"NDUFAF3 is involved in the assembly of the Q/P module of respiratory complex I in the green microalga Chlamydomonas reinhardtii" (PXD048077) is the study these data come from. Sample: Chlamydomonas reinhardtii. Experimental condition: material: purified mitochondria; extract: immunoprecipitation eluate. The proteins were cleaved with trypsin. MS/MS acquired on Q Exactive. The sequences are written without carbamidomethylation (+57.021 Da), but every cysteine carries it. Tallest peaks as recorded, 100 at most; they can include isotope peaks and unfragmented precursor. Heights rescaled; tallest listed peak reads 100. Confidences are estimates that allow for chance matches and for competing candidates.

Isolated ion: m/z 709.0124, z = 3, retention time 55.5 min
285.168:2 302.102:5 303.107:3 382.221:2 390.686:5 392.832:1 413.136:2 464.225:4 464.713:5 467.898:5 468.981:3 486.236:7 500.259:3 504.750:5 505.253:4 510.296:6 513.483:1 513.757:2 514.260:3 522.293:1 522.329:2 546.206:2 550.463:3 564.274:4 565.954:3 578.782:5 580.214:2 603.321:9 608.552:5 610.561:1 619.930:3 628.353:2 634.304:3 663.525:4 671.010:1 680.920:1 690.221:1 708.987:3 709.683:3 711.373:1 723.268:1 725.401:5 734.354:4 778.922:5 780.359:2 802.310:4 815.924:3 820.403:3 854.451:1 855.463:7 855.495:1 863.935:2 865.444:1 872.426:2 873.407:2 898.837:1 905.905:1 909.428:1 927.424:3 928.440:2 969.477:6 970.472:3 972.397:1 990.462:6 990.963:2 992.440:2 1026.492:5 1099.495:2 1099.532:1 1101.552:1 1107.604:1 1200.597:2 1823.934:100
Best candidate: DGEPPRQFVEN(deam)GEFYVLK
Probability correct: 85%
Other possibilities: something else, probability 15%
Theoretical neutral mass: 2124.0164 Da; Explained intensity: 51%; Backbone bonds with an ion: 7 of 17; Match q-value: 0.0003; Order not fixed by the main ion series: D1-E3, P5-Q7, E10-N11, G12-F14, Y15-K18
Ions assigned:
| m/z | ion |
|---|---|
| 285.168 | RQ internal |
| 302.102 | b3+ |
| 382.221 | PRQ internal |
| 390.686 | b7++ |
| 464.225 | b8++ |
| 504.750 | b9-H2O++ |
| 505.253 | b9-H2O++ isotope |
| 513.757 | b9++ |
| 522.329 | y4+ |
| 628.353 | PRQFV internal |
| 634.304 | b6-H2O+ |
| 780.359 | b7+ |
| 855.463 | y7+ |
| 863.935 | y14++ |
| 909.428 | b8-H2O+ |
| 927.424 | b8+ |
| 1026.492 | b9+ |
| 1099.532 | y9+ |
| 1823.934 | y15+ |